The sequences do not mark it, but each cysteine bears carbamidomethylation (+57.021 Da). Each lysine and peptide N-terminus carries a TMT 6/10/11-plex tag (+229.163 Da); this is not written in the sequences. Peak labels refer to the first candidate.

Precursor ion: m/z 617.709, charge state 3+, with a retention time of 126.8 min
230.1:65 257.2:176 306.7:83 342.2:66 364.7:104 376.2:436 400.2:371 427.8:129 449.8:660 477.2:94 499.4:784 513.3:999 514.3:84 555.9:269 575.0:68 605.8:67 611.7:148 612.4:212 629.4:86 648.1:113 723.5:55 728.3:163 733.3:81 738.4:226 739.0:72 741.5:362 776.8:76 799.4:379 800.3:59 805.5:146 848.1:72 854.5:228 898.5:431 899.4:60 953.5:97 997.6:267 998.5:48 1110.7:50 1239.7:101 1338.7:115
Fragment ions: 230.1 (b2²⁺) | 257.2 (y2²⁺) | 306.7 (y3²⁺) | 364.7 (b5²⁺) | 376.2 (y1) | 400.2 (b6²⁺) | 427.8 (y5²⁺) | 449.8 (b7²⁺) | 477.2 (y6²⁺) | 499.4 (b8²⁺) | 513.3 (y2) | 514.3 (y2+i) | 555.9 (b9²⁺) | 612.4 (y3) | 629.4 (b4) | 723.5 (y4-H2O) | 728.3 (b5) | 738.4 (b12²⁺) | 741.5 (y4) | 799.4 (b6) | 800.3 (b6+i) | 854.5 (y5) | 898.5 (b7) | 899.4 (b7+i) | 953.5 (y6) | 997.6 (b8) | 998.5 (b8+i) | 1110.7 (b9) | 1239.7 (b10) | 1338.7 (b11)
Likeliest peptide: DNIGVAVVLEVHK
How sure: firm, 99%
Modifications: only the fixed ones | Formula: C78[13C]8H145N19[15N]2O23 | Calculated monoisotopic mass: 1850.1031 Da | Intensity explained: 89% | Bonds covered: 10 of 12 | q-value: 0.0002 | Stretches of unproven order: D1-N2, I3-G4

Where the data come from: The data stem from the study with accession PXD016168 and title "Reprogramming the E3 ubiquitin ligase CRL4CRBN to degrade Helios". Sample from Homo sapiens. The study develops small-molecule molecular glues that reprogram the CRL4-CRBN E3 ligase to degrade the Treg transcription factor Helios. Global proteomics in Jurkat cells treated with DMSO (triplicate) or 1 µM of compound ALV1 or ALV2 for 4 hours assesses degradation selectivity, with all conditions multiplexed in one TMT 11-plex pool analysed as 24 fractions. The sample: run type: fraction series; strain: Jurkat; material: cells; health: T-cell acute lymphoblastic leukemia cell line; time: 4 hours; tmt channels: vehicle (DMSO) x3, ALV1 1 µM, ALV2 1 µM; fraction: 5. Peptides were generated by digestion with trypsin. Instrument = Orbitrap Fusion Lumos; fragmentation = CID. Fragment masses are of low resolution, good to about 0.5 m/z.